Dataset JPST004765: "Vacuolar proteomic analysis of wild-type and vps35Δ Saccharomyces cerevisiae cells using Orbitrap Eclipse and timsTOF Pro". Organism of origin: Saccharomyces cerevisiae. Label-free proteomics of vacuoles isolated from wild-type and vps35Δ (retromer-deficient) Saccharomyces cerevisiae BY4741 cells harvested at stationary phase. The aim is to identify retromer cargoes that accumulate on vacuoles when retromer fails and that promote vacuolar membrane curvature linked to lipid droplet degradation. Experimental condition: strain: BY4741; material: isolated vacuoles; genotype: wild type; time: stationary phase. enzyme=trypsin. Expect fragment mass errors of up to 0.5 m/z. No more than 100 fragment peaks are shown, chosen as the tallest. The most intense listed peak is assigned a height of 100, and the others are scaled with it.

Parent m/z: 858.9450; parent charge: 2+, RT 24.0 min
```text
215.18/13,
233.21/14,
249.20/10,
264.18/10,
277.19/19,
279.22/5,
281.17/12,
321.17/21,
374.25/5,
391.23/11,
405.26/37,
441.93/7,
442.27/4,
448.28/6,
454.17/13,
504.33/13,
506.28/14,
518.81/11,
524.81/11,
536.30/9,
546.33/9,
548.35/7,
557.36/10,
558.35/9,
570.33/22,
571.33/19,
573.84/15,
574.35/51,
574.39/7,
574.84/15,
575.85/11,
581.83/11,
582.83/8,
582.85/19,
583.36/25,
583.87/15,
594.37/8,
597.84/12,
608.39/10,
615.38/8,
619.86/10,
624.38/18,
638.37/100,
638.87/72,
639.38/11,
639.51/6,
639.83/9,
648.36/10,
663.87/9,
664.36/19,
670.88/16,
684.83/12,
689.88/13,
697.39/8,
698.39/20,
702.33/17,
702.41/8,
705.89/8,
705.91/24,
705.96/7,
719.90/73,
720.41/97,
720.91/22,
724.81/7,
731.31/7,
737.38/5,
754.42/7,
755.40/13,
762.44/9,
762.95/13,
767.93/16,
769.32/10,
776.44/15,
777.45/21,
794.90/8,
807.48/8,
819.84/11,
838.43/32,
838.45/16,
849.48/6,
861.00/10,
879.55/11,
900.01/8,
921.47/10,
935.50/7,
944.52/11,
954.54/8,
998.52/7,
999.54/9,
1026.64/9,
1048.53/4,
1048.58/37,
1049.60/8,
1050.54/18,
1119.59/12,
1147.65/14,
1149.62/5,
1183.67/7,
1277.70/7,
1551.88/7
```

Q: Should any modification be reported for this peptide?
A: No, none.

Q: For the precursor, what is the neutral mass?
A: 1715.875 Da, the result of (m/z minus 1.00728) times 2.

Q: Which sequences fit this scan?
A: IIEEHDTPLVQYIF
Probability correct: 99%

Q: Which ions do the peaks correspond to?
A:
279.22: y2
442.27: y3
570.33: y4
574.35: b10^2
594.37: a5
638.37: b11^2
719.90: b12^2
737.38: b6
838.43: b7
879.55: y7
935.50: b8
1048.58: b9
1049.60: b9 isotope
1147.65: b10
1551.88: b13